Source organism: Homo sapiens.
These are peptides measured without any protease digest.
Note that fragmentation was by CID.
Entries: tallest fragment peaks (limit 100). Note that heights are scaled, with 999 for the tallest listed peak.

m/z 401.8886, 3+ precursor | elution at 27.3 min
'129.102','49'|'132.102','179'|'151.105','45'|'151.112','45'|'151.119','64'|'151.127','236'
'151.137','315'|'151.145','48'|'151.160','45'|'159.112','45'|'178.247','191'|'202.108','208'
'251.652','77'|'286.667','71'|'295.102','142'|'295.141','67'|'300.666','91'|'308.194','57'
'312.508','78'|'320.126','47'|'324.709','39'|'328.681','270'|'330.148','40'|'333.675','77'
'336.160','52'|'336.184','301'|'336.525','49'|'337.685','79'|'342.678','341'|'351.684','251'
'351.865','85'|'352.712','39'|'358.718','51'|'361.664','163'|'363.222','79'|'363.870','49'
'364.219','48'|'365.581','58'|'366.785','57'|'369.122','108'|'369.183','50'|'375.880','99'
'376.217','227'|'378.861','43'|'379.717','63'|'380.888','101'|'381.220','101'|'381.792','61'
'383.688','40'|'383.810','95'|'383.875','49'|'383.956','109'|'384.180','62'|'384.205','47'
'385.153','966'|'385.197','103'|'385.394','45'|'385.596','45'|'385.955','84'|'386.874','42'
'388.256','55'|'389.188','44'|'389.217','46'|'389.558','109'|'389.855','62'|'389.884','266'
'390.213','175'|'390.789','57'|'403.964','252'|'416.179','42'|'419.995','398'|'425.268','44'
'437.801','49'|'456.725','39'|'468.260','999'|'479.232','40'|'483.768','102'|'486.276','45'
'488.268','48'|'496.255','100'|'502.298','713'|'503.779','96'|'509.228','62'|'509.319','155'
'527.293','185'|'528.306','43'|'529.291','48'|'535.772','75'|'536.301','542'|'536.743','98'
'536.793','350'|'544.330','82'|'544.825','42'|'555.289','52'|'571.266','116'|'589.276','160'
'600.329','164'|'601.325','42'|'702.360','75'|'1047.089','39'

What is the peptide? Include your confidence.
1) RMAETLNQKL (98%)

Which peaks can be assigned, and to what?
y1 132.102
y3 388.256
y4 502.298
y4++ 251.652
y5++ 308.194
y6++ 358.718
b5 589.276
b5++ 295.141
b6 702.360
b6++ 351.684
b5-H2O 571.266
b6-H2O++ 342.678

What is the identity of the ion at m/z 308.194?
m/z 308.194, ion y5++, the last 5 residues (LNQKL), charge 2+.